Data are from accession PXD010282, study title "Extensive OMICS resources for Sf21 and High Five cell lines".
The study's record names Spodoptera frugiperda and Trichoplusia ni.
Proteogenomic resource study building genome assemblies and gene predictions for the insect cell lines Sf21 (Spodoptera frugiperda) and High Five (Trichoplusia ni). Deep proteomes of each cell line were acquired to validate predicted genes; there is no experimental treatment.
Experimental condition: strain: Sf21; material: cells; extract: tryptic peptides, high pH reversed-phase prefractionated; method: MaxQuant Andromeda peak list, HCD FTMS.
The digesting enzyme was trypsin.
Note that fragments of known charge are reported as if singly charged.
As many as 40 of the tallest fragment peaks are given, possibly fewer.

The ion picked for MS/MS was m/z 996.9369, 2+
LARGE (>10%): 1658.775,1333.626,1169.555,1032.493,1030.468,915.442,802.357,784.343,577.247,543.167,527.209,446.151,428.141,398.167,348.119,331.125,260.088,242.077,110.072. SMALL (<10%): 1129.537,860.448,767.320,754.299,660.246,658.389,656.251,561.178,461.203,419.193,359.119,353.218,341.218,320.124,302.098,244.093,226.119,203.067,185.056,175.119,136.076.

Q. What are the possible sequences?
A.
1) N(+0.98)SGADDVGFVDIPQGDEEK (high, 98%)

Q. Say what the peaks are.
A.
185.056,b2-H2O
203.067,b2
226.119,internal PQ
242.077,b3-H2O
244.093,internal GAD
260.088,b3
302.098,internal ADD
331.125,b4
359.119,internal GADD
398.167,internal PQGD
419.193,internal DVGF
428.141,b5-H2O
446.151,b5
527.209,internal PQGDE
543.167,b6-H2O
561.178,b6
577.247,y5
656.251,internal PQGDEE
660.246,b7
784.343,y7-H2O
802.357,y7
915.442,y8
1030.468,y9
1129.537,y10
1333.626,y12